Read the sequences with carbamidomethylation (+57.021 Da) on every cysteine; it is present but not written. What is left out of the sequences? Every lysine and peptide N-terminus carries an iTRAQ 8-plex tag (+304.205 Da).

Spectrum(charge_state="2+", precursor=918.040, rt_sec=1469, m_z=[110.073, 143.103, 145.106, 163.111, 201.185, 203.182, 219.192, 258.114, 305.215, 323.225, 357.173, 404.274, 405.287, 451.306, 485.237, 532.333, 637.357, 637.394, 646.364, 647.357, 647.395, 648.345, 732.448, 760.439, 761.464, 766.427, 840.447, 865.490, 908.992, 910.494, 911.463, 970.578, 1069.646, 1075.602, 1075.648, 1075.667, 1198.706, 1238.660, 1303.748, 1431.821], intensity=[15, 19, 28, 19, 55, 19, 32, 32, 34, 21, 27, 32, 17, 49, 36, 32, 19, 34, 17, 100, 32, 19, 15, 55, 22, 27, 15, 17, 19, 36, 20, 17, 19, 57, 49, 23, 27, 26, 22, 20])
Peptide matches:
* VQDIPIVEGEK	high
Chemical formula: C68[13C]14H139N19[15N]2O25 | Cleavages seen: 7 of 10 | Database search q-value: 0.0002 | Source protein: 4-hydroxy-3-methylbut-2-enyl diphosphate reductase (Ahy_B03g068148, A0A445A8U5) | Protein positions: 162-172 | Species: Arachis hypogaea
Peak labels: y3 = 637.394, y4 = 766.427, y5 = 865.490, y7 = 1075.648, y9 = 1303.748, y10 = 1431.821, b1 = 404.274, b2 = 532.333, b3 = 647.357, b4 = 760.439, b6 = 970.578, b7 = 1069.646, b8 = 1198.706, a4 = 732.448, internal QDI = 357.173

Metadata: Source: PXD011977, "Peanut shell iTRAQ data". Taxonomy: Arachis hypogaea. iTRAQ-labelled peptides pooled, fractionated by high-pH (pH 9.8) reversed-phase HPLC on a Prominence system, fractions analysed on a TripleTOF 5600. The sample: run type: fraction series; material: shell; extract: high-pH reversed-phase peptide fraction; itraq channels: mixed treatment conditions. Enzymatic digestion was performed using trypsin. Spectra from TripleTOF 5600.